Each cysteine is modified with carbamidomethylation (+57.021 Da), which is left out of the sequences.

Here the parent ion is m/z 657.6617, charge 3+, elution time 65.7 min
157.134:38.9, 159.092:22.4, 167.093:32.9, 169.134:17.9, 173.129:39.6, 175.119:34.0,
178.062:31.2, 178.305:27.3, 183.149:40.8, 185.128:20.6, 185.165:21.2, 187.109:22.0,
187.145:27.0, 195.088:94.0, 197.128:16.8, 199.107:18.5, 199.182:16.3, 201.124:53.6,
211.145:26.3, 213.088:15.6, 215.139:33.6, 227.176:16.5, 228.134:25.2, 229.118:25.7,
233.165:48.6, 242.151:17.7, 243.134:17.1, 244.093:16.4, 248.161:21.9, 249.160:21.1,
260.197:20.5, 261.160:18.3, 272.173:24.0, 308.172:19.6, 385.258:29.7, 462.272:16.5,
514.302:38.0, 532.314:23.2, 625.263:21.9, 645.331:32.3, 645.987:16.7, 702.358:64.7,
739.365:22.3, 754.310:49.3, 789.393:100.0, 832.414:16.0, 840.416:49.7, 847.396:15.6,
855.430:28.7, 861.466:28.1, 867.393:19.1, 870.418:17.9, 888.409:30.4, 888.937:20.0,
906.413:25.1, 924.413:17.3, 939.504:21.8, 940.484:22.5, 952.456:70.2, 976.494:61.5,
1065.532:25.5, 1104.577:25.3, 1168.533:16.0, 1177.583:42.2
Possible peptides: {"GHIN(+0.98)SDEIKDTIDGLNTK": 0.95}
Modifications: deamidation on N4; Monoisotopic mass: 1969.9593 Da; Error: +2.0 ppm; Order not fixed by the main ion series: G1-H2, N4-D6, T11-D13, G14-N16, T17-K18
Fragment assignments:
157.134:38.9 unknown, 159.092:22.4 unknown, 167.093:32.9 a2, 169.134:17.9 unknown, 173.129:39.6 unknown, 175.119:34.0 unknown,
178.062:31.2 unknown, 178.305:27.3 unknown, 183.149:40.8 unknown, 185.128:20.6 unknown, 185.165:21.2 unknown, 187.109:22.0 unknown,
187.145:27.0 unknown, 195.088:94.0 b2, 197.128:16.8 unknown, 199.107:18.5 unknown, 199.182:16.3 unknown, 201.124:53.6 unknown,
211.145:26.3 unknown, 213.088:15.6 unknown, 215.139:33.6 unknown, 227.176:16.5 unknown, 228.134:25.2 unknown, 229.118:25.7 unknown,
233.165:48.6 unknown, 242.151:17.7 unknown, 243.134:17.1 unknown, 244.093:16.4 unknown, 248.161:21.9 y2, 249.160:21.1 unknown,
260.197:20.5 unknown, 261.160:18.3 unknown, 272.173:24.0 unknown, 308.172:19.6 b3, 385.258:29.7 unknown, 462.272:16.5 unknown,
514.302:38.0 y5-H2O, 532.314:23.2 y5, 625.263:21.9 b6, 645.331:32.3 unknown, 645.987:16.7 unknown, 702.358:64.7 unknown,
739.365:22.3 unknown, 754.310:49.3 b7, 789.393:100.0 unknown, 832.414:16.0 y15^2, 840.416:49.7 unknown, 847.396:15.6 unknown,
855.430:28.7 unknown, 861.466:28.1 y8, 867.393:19.1 b8, 870.418:17.9 unknown, 888.409:30.4 unknown, 888.937:20.0 y16^2,
906.413:25.1 unknown, 924.413:17.3 unknown, 939.504:21.8 unknown, 940.484:22.5 unknown, 952.456:70.2 unknown, 976.494:61.5 y9,
1065.532:25.5 unknown, 1104.577:25.3 y10, 1168.533:16.0 unknown, 1177.583:42.2 unknown

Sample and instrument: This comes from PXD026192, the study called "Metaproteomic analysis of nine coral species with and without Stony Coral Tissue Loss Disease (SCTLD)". Sample conditions: organism: Pseudodiploria clivosa; material: coral nubbin (tissue with skeleton). Protease for the digest: trypsin. The measurements were made on Orbitrap Fusion Lumos.